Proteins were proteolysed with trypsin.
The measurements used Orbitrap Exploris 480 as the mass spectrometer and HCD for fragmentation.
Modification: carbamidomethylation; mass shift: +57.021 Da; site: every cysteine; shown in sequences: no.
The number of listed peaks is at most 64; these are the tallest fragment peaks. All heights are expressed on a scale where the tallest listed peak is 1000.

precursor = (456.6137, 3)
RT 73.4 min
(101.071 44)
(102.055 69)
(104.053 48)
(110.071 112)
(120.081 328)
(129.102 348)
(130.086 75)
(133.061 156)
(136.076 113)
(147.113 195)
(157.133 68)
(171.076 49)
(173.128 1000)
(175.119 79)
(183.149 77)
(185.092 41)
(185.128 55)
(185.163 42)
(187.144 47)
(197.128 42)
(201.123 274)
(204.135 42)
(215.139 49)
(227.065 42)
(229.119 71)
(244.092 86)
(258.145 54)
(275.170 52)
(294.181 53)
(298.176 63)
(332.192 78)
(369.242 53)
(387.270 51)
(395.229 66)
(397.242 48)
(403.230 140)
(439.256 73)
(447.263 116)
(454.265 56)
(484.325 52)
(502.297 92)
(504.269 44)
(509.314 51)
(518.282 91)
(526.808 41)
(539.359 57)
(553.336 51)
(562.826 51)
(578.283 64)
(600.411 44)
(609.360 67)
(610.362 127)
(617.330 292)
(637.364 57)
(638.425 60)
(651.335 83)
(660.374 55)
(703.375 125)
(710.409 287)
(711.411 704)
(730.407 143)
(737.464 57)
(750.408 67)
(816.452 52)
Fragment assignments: 101.07 [imm(Q)]; 129.10 [y(1)-H2O]; 130.09 [y(1)-NH3]; 147.11 [y(1)]; 258.15 [y(2)-NH3]; 275.17 [y(2)]; 332.19 [y(3)]; 403.23 [y(4)]; 502.30 [y(5)]; 539.36 [b(5)]; 617.33 [y(6)]; 638.43 [b(6)]; 730.41 [y(7)]
Candidate peptides:
1) IKPSLVLDVAGQK, confident, 99%
Mods: none | Molecular formula: C62H110N16O18 | Theoretical neutral mass: 1366.8184 Da | Mass error: +0.6 ppm | Share of listed intensity explained: 22% | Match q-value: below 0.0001